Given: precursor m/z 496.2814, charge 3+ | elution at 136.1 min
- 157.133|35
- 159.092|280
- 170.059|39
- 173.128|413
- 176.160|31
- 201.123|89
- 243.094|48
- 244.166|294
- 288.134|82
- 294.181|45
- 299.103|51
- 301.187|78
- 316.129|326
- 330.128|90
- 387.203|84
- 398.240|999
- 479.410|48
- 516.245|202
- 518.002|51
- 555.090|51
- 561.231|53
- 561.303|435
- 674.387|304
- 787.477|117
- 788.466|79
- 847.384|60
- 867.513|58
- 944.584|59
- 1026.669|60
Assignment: SLWEIALLYPGPK [99%]
Mods: none; Theoretical neutral mass: 1485.8232 Da; Share of listed intensity explained: 81%; Cleavages seen: 9 of 12; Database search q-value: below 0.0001; Protein: Serine acetyltransferase (B9G79_03790, A0A1Z3N5K2); Location: 21-33; Species: Bdellovibrio bacteriovorus; Residues whose order the peaks leave open: S1-L2, I5-A6, P12-K13
Peak identities: 398.240 (y4), 561.303 (y5), 173.128 (a2), 316.129 (int. WE), 674.387 (y6), 244.166 (y2), 159.092 (imm. W), 516.245 (b4), 787.477 (y7), 201.123 (b2), 387.203 (b3), 288.134 (int. WE-CO), 301.187 (y3)

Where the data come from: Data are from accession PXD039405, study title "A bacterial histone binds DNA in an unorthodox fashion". Sample conditions: organism: Bdellovibrio bacteriovorus; material: cells; extract: whole cell extract; method: Q Exactive, HCD, 120 min gradient. Proteins were cut into peptides with trypsin. Fragmented by HCD.